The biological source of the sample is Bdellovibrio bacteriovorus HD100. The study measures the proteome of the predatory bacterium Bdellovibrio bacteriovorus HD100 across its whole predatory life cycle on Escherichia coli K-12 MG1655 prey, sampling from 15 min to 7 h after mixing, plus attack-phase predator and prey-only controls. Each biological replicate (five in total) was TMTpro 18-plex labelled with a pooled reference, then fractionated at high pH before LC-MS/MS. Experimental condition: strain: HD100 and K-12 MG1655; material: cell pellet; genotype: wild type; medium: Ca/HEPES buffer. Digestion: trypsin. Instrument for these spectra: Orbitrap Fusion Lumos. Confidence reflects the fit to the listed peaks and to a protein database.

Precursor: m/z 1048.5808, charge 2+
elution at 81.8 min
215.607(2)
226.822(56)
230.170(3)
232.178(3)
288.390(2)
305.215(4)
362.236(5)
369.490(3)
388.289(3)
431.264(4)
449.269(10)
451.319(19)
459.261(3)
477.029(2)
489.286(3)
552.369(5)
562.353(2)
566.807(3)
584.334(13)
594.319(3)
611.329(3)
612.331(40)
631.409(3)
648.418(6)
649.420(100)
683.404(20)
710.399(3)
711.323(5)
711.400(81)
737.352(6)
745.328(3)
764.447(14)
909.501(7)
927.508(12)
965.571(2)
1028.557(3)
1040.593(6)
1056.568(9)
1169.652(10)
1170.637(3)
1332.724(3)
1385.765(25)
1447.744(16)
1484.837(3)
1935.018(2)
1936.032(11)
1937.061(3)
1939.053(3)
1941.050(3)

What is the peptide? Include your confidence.
[TMTpro]-GSYVPTFIYDPTK[TMTpro] - secure

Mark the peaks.
305.215 tag ion
362.236 b1
449.269 b2
451.319 y1
459.261 PTFI internal
552.369 y2
584.334 a3
594.319 b3-H2O
612.331 b3
631.409 y3-H2O
649.420 y3
683.404 a4
711.400 b4
737.352 PTFIYD internal
764.447 y4
909.501 b6
927.508 y5
1040.593 y6
1056.568 b7
1169.652 b8
1170.637 y7-NH3
1332.724 b9
1385.765 y9
1447.744 b10
1484.837 y10

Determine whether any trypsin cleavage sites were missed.
There are none.